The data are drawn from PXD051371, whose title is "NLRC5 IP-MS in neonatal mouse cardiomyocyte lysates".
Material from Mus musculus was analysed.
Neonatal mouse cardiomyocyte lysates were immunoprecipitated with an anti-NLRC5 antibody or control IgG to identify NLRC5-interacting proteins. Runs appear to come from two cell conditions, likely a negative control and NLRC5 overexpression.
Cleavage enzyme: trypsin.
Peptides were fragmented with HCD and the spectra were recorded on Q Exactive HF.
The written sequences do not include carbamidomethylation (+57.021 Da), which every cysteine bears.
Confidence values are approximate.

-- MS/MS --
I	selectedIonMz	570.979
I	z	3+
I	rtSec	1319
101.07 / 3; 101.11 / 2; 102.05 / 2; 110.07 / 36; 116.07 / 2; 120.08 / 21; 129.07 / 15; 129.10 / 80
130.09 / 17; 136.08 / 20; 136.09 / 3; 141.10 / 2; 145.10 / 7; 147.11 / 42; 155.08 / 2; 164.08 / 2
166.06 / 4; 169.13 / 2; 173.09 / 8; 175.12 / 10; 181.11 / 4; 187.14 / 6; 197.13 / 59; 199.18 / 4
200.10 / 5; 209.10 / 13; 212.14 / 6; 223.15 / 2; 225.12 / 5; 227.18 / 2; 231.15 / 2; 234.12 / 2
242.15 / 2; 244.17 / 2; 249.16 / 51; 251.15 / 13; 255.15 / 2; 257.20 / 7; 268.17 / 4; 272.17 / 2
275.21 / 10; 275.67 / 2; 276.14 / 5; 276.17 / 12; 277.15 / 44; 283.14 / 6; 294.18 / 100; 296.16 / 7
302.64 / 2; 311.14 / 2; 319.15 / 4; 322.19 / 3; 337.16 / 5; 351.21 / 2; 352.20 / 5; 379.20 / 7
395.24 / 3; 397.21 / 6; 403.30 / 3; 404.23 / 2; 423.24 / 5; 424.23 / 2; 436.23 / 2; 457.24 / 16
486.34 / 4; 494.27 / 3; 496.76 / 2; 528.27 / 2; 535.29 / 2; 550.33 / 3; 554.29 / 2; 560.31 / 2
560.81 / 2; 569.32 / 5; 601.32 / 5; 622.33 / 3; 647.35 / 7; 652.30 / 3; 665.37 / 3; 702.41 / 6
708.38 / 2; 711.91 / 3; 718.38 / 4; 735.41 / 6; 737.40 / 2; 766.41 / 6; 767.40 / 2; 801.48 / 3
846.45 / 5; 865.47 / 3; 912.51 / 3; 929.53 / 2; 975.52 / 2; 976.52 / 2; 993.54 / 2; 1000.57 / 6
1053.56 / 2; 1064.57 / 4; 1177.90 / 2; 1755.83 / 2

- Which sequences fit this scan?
  [Gln->pyro-Glu]-QIATLHAQVTDM[Oxidation]KKK
ID confidence: 99%
Close rivals: n/a

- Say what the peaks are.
  Q immonium (101.07), K immonium (101.11), H immonium (110.07), y1-H2O (129.10), y1-NH3 (130.09), y1 (147.11), a2 (197.13), b2 (225.12), y2-H2O (257.20), a3 (268.17), y2 (275.21), y4²⁺ (275.67), b3 (296.16), int(LHA) (322.19), int(HAQ) (337.16), int(TLH) (352.20), b4-H2O (379.20), b4 (397.21), y3 (403.30), int(M[Oxidation]KK) (404.23), int(ATLH) (423.24), y7-H2O²⁺ (424.23), int(HAQV) (436.23), y4-CH4SO (486.34), y4 (550.33), y10-CH4SO²⁺ (569.32), y10²⁺ (601.32), b6 (647.35), y5 (665.37), y6-CH4SO (702.41), y12²⁺ (708.38), b7 (718.38), y6 (766.41), y7-CH4SO (801.48), b8 (846.45), y7 (865.47), y8-CH4SO (929.53), y8-H2O (975.52), y8-NH3 (976.52), y8 (993.54), y9-CH4SO (1000.57), y9 (1064.57)

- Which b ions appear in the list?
  b2, b3, b4, b6, b7 and b8.